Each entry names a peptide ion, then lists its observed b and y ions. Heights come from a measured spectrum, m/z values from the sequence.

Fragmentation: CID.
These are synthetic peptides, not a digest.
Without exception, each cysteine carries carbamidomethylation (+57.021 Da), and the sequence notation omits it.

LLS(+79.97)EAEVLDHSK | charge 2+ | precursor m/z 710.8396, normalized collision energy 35
227.175 8 b2+
234.145 11 y2+
349.695 1 y6++
371.204 34 y3+
394.174 7 b3+
414.217 7 y7++
449.735 9 y8++
486.231 60 y4+
514.256 12 y9++
523.216 8 b4+
594.253 12 b5+
597.756 88 y10++
599.315 100 y5+
637.787 11 b11++
654.298 28 y11++
698.383 64 y6+
723.296 5 b6+
822.365 10 b7+
827.426 65 y7+
898.463 51 y8+
935.449 10 b8+
1027.505 28 y9+
1050.475 7 b9+
1187.534 12 b10+
1194.504 18 y10+
1274.566 9 b11+

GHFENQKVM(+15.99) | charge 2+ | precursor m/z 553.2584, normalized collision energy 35
166.053 8 y1+
195.088 59 b2+
265.122 14 y2+
342.156 34 b3+
393.217 14 y3+
421.201 4 b7++
456.218 2 y7++
470.735 28 b8++
471.199 32 b4+
521.275 63 y4+
524.748 12 y8++
585.242 8 b5+
635.318 27 y5+
713.300 14 b6+
764.361 44 y6+
841.395 18 b7+
911.429 100 y7+
940.464 16 b8+

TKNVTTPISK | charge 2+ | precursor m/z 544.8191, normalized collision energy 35
230.150 1 b2+
234.145 7 y2+
344.193 28 b3+
347.229 1 y3+
371.708 1 b7++
430.248 1 y8++
443.261 28 b4+
444.282 32 y4+
471.766 1 b9++
494.295 12 y9++
645.357 13 b6+
646.377 52 y6+
745.445 100 y7+
855.493 8 b8+
942.525 4 b9+

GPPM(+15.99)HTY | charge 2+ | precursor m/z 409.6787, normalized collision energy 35
155.081 26 b2+
182.081 7 y1+
252.134 2 b3+
283.129 7 y2+
284.115 1 y4++
319.142 3 b6++
332.642 11 y5++
381.168 10 y6++
399.170 7 b4+
420.188 4 y3+
536.229 5 b5+
567.223 4 y4+
637.276 6 b6+
664.276 100 y5+

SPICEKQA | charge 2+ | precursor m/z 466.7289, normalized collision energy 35
185.092 10 b2+
218.114 10 y2+
298.176 14 b3+
346.208 7 y3+
358.176 2 b6++
374.687 36 y6++
422.205 23 b7++
423.213 43 y7++
458.207 100 b4+
475.251 9 y4+
587.249 14 b5+
635.282 49 y5+
715.344 72 b6+
748.366 21 y6+
843.403 5 b7+

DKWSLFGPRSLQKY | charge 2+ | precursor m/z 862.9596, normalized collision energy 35
310.176 7 y2+
430.208 11 b3+
438.235 2 y3+
517.241 6 b4+
551.319 2 y4+
604.843 1 y10++
630.325 14 b5+
638.351 4 y5+
644.346 2 b11++
648.359 4 y11++
708.375 19 b12++
741.399 40 y12++
772.423 100 b13++
777.393 20 b6+
794.452 2 y6+
805.446 98 y13++
834.414 12 b7+
891.505 27 y7+
931.467 4 b8+
948.526 67 y8+
1087.568 7 b9+
1095.595 59 y9+
1174.600 3 b10+
1208.679 14 y10+
1287.684 18 b11+
1295.711 29 y11+
1415.743 22 b12+
1481.790 8 y12+

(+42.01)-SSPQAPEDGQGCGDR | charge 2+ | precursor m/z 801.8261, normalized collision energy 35
347.167 3 y3+
375.153 1 y7++
442.193 12 b4+
507.198 2 y4+
513.230 36 b5+
545.715 2 y10++
564.219 14 y5+
581.233 6 y11++
610.283 3 b6+
645.262 2 y12++
692.278 3 y6+
693.789 90 y13++
737.305 58 y14++
739.326 9 b7+
749.299 8 y7+
854.353 1 b8+
864.326 11 y8+
911.374 2 b9+
1039.433 5 b10+
1090.422 100 y10+
1096.454 2 b11+
1161.459 20 y11+
1256.485 3 b12+

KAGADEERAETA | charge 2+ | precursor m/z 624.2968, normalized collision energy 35
200.139 3 b2+
257.161 1 b3+
328.198 8 b4+
338.667 1 y6++
403.188 2 y7++
429.209 2 b8++
443.225 34 b5+
460.701 73 y8++
464.728 2 b9++
524.731 3 y10++
529.249 24 b10++
547.283 28 y5+
560.249 18 y11++
572.267 9 b6+
579.773 24 b11++
676.326 26 y6+
701.310 13 b7+
805.369 56 y7+
857.411 2 b8+
920.396 35 y8+
991.433 9 y9+
1048.454 63 y10+
1057.491 3 b10+
1119.491 100 y11+

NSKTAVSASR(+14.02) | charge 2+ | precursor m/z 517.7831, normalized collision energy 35
189.135 3 y1+
202.082 3 b2+
267.156 5 y5++
276.167 4 y2+
302.674 2 y6++
330.177 11 b3+
344.685 2 b7++
347.204 6 y3+
417.246 59 y8++
423.719 1 b9++
431.225 16 b4+
434.236 34 y4+
460.762 21 y9++
502.262 12 b5+
533.304 26 y5+
601.330 8 b6+
604.341 54 y6+
688.362 6 b7+
705.389 100 y7+
759.400 2 b8+
833.484 8 y8+
846.432 2 b9+

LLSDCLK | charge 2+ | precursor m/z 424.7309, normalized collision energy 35
227.175 32 b2+
314.207 2 b3+
535.254 3 y4+
622.286 100 y5+
735.371 3 y6+

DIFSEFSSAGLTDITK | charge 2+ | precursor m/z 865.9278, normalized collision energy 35
248.160 3 y2+
361.245 3 y3+
376.187 5 b3+
463.219 3 b4+
476.271 12 y4+
577.319 24 y5+
592.261 13 b5+
634.822 3 y12++
678.338 6 y13++
690.403 8 y6+
739.330 17 b6+
747.425 40 y7+
751.872 100 y14++
808.414 11 y15++
818.462 22 y8+
826.362 16 b7+
905.494 24 y9+
913.394 5 b8+
984.431 20 b9+
992.526 52 y10+
1041.452 7 b10+
1139.594 73 y11+
1154.536 13 b11+
1255.584 11 b12+
1268.637 17 y12+
1355.669 19 y13+
1370.611 5 b13+
1483.695 7 b14+
1502.737 5 y14+
1584.743 5 b15+

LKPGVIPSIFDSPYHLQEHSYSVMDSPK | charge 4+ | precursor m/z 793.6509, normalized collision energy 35
242.186 7 b2+
668.976 27 y17+++
926.429 13 y8+
947.802 7 b25+++
959.444 13 y16++
1002.960 20 y17++
1060.473 13 y18++
1134.007 13 y19++
1282.592 100 y22++

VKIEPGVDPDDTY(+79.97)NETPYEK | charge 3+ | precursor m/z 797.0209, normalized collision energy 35
276.155 3 y2+
312.689 2 b6++
341.255 3 b3+
383.685 2 y6++
439.219 2 y3+
440.706 2 y7++
468.263 1 b9++
470.297 31 b4+
525.777 3 b10++
536.271 38 y4+
562.221 6 y8++
567.350 7 b5+
583.290 3 b11++
612.745 17 y9++
624.372 5 b6+
633.814 15 b12++
637.319 23 y5+
670.258 7 y10++
723.440 58 b7+
727.772 6 y11++
755.329 36 b13++
766.362 20 y6+
776.298 57 y12++
812.351 4 b14++
833.811 91 y13++
838.467 43 b8+
876.872 10 b15++
880.405 21 y7+
883.346 5 y14++
911.856 4 y15++
927.396 29 b16++
935.520 1 b9+
960.383 100 y16++
975.922 1 b17++
1024.904 6 y17++
1050.547 9 b10+
1057.454 7 b18++
1081.446 6 y18++
1121.975 6 b19++
1123.434 15 y8+
1145.494 2 y19++
1165.573 5 b11+
1224.482 3 y9+
1266.621 1 b12+
1339.509 2 y10+
1454.536 1 y11+
1509.651 1 b13+
1551.589 1 y12+

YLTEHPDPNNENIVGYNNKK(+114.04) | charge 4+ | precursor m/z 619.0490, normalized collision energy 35
261.156 2 y1+
277.155 6 b2+
389.251 2 y2+
390.704 3 y5++
419.214 6 y6++
428.695 2 b7++
468.749 11 y7++
469.572 7 y11+++
503.294 4 y3+
507.245 4 b4+
525.291 4 y8++
534.243 2 b9++
539.938 6 y13+++
582.312 3 y9++
591.265 3 b10++
610.631 3 y15+++
644.304 2 b5+
646.833 3 y10++
655.786 3 b11++
656.317 4 y16+++
699.331 2 y17+++
703.855 7 y11++
712.807 14 b12++
733.014 100 y18+++
760.876 15 y12++
769.350 25 b13++
770.708 4 y19+++
780.400 6 y5+
809.403 9 y13++
818.884 3 b14++
837.421 28 y6+
847.394 4 b15++
856.384 2 b7+
915.442 1 y15++
936.490 9 y7+